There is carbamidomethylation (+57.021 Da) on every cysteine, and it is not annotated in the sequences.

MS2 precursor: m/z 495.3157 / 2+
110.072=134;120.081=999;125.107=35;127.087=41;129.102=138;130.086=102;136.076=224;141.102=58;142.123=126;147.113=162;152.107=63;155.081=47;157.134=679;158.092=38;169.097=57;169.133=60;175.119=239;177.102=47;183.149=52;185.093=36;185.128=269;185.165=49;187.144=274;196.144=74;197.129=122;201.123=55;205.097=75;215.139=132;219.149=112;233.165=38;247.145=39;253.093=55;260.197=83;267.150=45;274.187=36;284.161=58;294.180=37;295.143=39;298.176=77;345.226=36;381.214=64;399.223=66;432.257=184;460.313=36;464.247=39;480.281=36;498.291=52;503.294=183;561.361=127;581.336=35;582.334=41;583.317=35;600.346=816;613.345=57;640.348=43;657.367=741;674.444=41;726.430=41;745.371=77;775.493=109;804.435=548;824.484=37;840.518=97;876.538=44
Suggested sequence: LTTITTVIK
Certainty: 0.55
Competing matches: LTTLTTVIK 0.40
Labelled peaks, assuming the first:
- y1-H2O+, 129.102
- y1-NH3+, 130.086
- y1+, 147.113
- a2+, 187.144
- b2-H2O+, 197.129
- b2+, 215.139
- y2+, 260.197
- b3-H2O+, 298.176
- y4+, 460.313
- y5+, 561.361
- y6+, 674.444
- y7+, 775.493
- y8+, 876.538

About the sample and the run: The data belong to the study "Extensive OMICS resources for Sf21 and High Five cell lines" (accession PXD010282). Organisms in this study: Spodoptera frugiperda and Trichoplusia ni. The proteins had been digested by trypsin. Charge deconvolution was applied to those fragments whose charge was readable.